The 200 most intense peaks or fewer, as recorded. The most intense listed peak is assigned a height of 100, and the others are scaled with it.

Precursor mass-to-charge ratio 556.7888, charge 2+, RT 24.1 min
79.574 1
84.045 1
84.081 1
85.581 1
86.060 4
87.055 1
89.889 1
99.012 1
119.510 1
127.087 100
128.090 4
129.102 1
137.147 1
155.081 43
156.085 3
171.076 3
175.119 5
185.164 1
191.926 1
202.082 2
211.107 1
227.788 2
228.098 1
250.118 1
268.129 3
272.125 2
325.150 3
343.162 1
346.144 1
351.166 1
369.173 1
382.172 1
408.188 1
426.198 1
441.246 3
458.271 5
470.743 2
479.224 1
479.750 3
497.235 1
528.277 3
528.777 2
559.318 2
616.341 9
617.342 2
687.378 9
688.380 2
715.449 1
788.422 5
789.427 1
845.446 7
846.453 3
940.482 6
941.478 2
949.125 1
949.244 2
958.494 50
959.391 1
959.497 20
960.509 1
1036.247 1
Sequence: GPP(+15.99)GTAGTP(+15.99)GLR
Confidence: medium
Other candidates: n/a
Precursor neutral mass: 1111.563 Da
Marked peaks:
127.087	a2
128.090	a2 13C
155.081	b2
156.085	b2 13C
171.076	int(P(+15.99)G)
175.119	y1
211.107	int(PP(+15.99))
250.118	b3-H2O
268.129	b3
272.125	int(P(+15.99)GT)
325.150	b4
343.162	int(P(+15.99)GTA)
408.188	b5-H2O
426.198	b5
441.246	y4-NH3
458.271	y4
470.743	y10-H2O^2+
479.224	b6-H2O
479.750	y10^2+
497.235	b6
528.277	y11^2+
528.777	y11^2+ 13C
559.318	y5
616.341	y6
617.342	y6 13C
687.378	y7
688.380	y7 13C
788.422	y8
789.427	y8 13C
845.446	y9
846.453	y9 13C
940.482	y10-H2O
941.478	y10-H2O 13C
958.494	y10
959.497	y10 13C
960.509	y10 13C2

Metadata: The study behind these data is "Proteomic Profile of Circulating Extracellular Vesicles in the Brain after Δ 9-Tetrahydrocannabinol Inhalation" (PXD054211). Organism of origin: Rattus norvegicus. Conditions of this sample: strain: Wistar; material: cerebrospinal fluid extracellular vesicles; extract: size-exclusion EV isolation, RIPA lysis, tryptic digest. Digestion protease: trypsin. Acquisition instrument: Q Exactive HF-X.